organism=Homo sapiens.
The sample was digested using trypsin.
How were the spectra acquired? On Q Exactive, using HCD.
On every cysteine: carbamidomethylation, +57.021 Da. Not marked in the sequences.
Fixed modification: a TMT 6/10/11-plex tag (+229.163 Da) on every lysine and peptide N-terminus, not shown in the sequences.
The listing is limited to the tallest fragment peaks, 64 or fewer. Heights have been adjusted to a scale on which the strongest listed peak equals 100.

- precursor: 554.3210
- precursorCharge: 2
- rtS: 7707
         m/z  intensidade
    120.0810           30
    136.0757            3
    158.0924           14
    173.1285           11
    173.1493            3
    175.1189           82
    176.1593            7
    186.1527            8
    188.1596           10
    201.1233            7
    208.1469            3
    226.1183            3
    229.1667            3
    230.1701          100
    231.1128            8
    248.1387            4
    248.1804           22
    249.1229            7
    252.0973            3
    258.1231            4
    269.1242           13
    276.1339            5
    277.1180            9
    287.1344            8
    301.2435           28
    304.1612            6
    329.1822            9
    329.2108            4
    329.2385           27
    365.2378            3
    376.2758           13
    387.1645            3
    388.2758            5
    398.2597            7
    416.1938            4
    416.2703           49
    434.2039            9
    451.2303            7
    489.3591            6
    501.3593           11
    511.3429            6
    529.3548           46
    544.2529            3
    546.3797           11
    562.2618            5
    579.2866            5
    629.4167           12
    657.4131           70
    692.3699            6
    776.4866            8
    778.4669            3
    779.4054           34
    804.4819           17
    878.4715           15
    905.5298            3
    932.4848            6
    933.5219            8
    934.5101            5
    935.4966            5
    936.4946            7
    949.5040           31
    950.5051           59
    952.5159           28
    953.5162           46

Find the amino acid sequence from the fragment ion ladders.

With m/z 554.3210 and charge 2+, the precursor has a neutral mass of 1106.627 Da.

y-ion ladder, read starting at the C-terminus, from H2O plus a proton (19.018):
y1 175.1189: +156.1011 = R
y2 304.1612: +129.0423 = E
y3 451.2303: +147.0691 = F
y4 579.2866: +128.0563 = Q
y5 692.3699: +113.0833 = L/I
y6 779.4054: +87.0355 = S
What is left from the last y ion to MH+: 328.23 = V with the terminal +229.16

b ladder, read from the N-terminal end, beginning with a proton (1.007):
b1 329.2385: +328.2312 = V with the terminal +229.16
b2 416.2703: +87.0318 = S
b3 529.3548: +113.0845 = L/I
b4 657.4131: +128.0583 = Q
b5 804.4819: +147.0688 = F
b6 933.5219: +129.0400 = E
(MH+ - H2O) less the final b ion: 156.10 = R

So the match is VSIQFER, and its mass works out to 1106.629 Da. These steps cannot tell L from I.

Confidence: near certain
Ions assigned:
mz,ion
175.1189,y1
304.1612,y2
451.2303,y3
579.2866,y4
692.3699,y5
779.4054,y6
329.2385,b1
416.2703,b2
529.3548,b3
657.4131,b4
804.4819,b5
933.5219,b6
158.0924,y1-NH3
287.1344,y2-NH3
434.2039,y3-NH3
562.2618,y4-NH3
398.2597,b2-H2O
511.3429,b3-H2O
301.2435,a1
388.2758,a2
501.3593,a3
629.4167,a4
776.4866,a5
905.5298,a6
173.1285,internal SI-CO
201.1233,internal SI
248.1387,internal QF-CO
249.1229,internal FE-CO
276.1339,internal QF
277.1180,internal FE
329.1822,internal SIQ
120.0810,immonium F
230.1701,tag ion